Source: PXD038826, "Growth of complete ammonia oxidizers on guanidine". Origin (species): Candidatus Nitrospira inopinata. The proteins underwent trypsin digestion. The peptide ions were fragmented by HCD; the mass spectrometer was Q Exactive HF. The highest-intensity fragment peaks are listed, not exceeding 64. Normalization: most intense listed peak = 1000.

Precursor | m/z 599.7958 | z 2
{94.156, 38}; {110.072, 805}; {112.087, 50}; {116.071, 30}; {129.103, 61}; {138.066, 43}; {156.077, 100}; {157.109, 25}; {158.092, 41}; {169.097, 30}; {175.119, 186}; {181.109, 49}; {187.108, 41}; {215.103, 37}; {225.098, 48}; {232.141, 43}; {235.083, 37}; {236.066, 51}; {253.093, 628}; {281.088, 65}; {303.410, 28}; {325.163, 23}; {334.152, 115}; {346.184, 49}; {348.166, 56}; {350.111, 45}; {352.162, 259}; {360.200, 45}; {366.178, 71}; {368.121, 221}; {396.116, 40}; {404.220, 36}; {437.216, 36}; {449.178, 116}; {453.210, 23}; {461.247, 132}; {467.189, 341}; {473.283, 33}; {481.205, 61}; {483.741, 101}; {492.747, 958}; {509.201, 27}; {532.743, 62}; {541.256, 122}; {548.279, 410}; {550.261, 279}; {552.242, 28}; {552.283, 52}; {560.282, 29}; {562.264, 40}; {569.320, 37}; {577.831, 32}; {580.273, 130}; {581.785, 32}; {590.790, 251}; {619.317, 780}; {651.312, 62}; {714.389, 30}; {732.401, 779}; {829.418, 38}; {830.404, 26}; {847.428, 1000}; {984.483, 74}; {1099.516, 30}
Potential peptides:
1. VDHDLASTQGR - near certain, 99%
Precursor mass error: +2.7 ppm
Explained intensity: 88%
Backbone bonds with an ion: 10 of 10
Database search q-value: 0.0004
From protein: histidine kinase (NITINOP_0351, A0A0S4KNI2)
Species: Candidatus Nitrospira
Order not fixed by the main ion series: none
Assignments:
{94.156, 38} n/a; {110.072, 805} H immonium; {112.087, 50} R-NH3 immonium; {116.071, 30} n/a; {129.103, 61} n/a; {138.066, 43} n/a; {156.077, 100} n/a; {157.109, 25} y1-H2O; {158.092, 41} y1-NH3; {169.097, 30} n/a; {175.119, 186} y1; {181.109, 49} n/a; {187.108, 41} a2; {215.103, 37} b2; {225.098, 48} int DH-CO; {232.141, 43} y2; {235.083, 37} n/a; {236.066, 51} n/a; {253.093, 628} int DH; {281.088, 65} n/a; {303.410, 28} n/a; {325.163, 23} n/a; {334.152, 115} b3-H2O; {346.184, 49} n/a; {348.166, 56} n/a; {350.111, 45} n/a; {352.162, 259} b3; {360.200, 45} y3; {366.178, 71} int HDL; {368.121, 221} int DHD; {396.116, 40} n/a; {404.220, 36} n/a; {437.216, 36} int HDLA; {449.178, 116} b4-H2O; {453.210, 23} n/a; {461.247, 132} y4; {467.189, 341} b4; {473.283, 33} n/a; {481.205, 61} int DHDL; {483.741, 101} y9-H2O^2; {492.747, 958} y9^2; {509.201, 27} n/a; {532.743, 62} n/a; {541.256, 122} y10-H2O^2; {548.279, 410} y5; {550.261, 279} y10^2; {552.242, 28} n/a; {552.283, 52} n/a; {560.282, 29} n/a; {562.264, 40} b5-H2O; {569.320, 37} n/a; {577.831, 32} n/a; {580.273, 130} b5; {581.785, 32} n/a; {590.790, 251} precursor-H2O^2; {619.317, 780} y6; {651.312, 62} b6; {714.389, 30} y7-H2O; {732.401, 779} y7; {829.418, 38} y8-H2O; {830.404, 26} y8-NH3; {847.428, 1000} y8; {984.483, 74} y9; {1099.516, 30} y10